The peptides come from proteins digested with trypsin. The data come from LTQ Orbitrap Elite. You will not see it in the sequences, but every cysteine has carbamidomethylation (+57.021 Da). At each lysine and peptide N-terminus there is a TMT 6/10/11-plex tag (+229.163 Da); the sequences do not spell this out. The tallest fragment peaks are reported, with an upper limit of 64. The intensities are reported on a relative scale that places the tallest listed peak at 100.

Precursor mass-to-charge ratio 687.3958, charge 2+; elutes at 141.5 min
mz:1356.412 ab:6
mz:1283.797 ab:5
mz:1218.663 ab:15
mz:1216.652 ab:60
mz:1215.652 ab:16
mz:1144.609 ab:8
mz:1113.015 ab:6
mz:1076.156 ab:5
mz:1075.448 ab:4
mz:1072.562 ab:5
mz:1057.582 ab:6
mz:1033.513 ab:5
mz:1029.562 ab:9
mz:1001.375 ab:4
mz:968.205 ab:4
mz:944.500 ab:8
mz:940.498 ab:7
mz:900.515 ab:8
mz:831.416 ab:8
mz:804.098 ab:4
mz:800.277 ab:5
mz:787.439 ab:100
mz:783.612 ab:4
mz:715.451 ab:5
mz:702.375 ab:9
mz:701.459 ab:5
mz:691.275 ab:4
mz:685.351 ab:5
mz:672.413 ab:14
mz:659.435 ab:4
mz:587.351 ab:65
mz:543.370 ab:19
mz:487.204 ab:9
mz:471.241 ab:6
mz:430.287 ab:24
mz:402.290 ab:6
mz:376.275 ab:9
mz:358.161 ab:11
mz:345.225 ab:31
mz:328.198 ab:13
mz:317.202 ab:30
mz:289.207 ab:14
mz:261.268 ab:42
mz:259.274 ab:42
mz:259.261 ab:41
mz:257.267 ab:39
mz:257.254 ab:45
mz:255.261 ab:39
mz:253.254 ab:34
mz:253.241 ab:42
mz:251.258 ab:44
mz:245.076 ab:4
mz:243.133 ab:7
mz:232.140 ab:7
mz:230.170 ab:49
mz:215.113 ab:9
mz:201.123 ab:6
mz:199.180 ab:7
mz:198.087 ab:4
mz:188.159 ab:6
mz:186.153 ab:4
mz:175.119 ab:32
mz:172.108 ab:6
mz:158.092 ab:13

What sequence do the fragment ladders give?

The precursor ion at m/z 687.3958 carries charge 2+, so its neutral mass is 1372.777 Da.

y ions in order from the C-terminus, measured from water plus a proton (19.018):
y1 175.119: +156.101 = R
y2 232.140: +57.021 = G
y3 345.225: +113.085 = L/I
y5 587.351: +242.126 = a gap consistent with E + L/I
y6 702.375: +115.024 = D
y7 831.416: +129.041 = E
y8 944.500: +113.084 = L/I
y9 1057.582: +113.082 = L/I
From: last y ion; to: whole peptide (MH+); difference: 316.20 = S with the terminal +229.16

b ladder, read from the N-terminal end, beginning with a proton (1.007):
b1 317.202: +316.195 = S with the terminal +229.16
b2 430.287: +113.085 = L/I
b3 543.370: +113.083 = L/I
b4 672.413: +129.043 = E
b5 787.439: +115.026 = D
b6 900.515: +113.076 = L/I
b7 1029.562: +129.047 = E
End of the b ladder to MH+ - H2O: 326.21 = a gap of unknown composition

Matched to SLIEDIELGR, 1372.776 Da calc. Caveat: nothing in these steps tells L from I.

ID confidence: almost certain, 99%
Peak assignments: {"175.12": "y1", "232.14": "y2", "345.23": "y3", "587.35": "y5", "702.38": "y6", "831.42": "y7", "944.50": "y8", "1057.58": "y9", "317.20": "b1", "430.29": "b2", "543.37": "b3", "672.41": "b4", "787.44": "b5", "900.52": "b6", "1029.56": "b7", "158.09": "y1-NH3", "215.11": "y2-NH3", "328.20": "y3-NH3", "685.35": "y6-NH3", "289.21": "a1", "402.29": "a2", "358.16": "int. IED", "471.24": "int. LIED", "487.20": "int. EDIE", "230.17": "tag ion"}